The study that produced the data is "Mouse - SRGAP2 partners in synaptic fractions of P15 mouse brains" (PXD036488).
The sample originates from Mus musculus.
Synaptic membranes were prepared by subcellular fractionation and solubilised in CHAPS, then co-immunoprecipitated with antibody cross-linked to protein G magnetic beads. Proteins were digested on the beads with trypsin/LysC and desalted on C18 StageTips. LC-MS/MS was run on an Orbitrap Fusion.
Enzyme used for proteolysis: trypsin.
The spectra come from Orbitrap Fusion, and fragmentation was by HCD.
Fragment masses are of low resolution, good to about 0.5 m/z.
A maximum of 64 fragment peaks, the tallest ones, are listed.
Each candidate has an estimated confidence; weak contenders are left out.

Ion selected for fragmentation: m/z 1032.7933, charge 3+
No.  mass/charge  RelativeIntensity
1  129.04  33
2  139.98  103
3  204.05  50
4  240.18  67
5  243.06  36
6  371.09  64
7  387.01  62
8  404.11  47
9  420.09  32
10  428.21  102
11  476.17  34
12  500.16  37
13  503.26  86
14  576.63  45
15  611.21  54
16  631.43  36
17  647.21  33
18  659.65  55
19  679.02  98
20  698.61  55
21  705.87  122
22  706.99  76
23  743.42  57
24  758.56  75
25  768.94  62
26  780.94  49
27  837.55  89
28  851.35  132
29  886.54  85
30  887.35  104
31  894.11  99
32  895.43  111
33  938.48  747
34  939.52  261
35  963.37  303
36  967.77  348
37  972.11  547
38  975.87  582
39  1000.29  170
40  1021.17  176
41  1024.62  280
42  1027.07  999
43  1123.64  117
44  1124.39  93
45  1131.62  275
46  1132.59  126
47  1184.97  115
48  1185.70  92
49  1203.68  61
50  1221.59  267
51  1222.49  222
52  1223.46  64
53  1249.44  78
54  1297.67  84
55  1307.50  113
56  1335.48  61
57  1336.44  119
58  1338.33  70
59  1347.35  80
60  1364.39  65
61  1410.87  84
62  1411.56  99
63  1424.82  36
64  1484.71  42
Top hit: (+42.01)-AEQGAGGDGHRGGDGATHSDPASDGYKVQEK - 0.99
Molecular formula: C125H190N42O51
Calculated monoisotopic mass: 3095.3565 Da
Intensity explained: 45%
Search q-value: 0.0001
Interpreted peaks: 1027.07 precursor-H2O+++; 938.48 b20++; 1221.59 y11; 1222.49 y11 iso1; 851.35 y7; 1336.44 y12; 1123.64 b24++; 1184.97 y23++; 1307.50 b14; 895.43 y17++; 428.21 b4; 1411.56 b29++; 837.55 b18++; 503.26 y4; 886.54 y17-H2O++; 1297.67 b27++; 1347.35 b28++; 1364.39 b15; 371.09 b3; 768.94 b17++; 1203.68 y11-H2O; 611.21 y11++; 780.94 y14++; 404.11 y3; 631.43 y5; 243.06 b2; 129.04 y1-H2O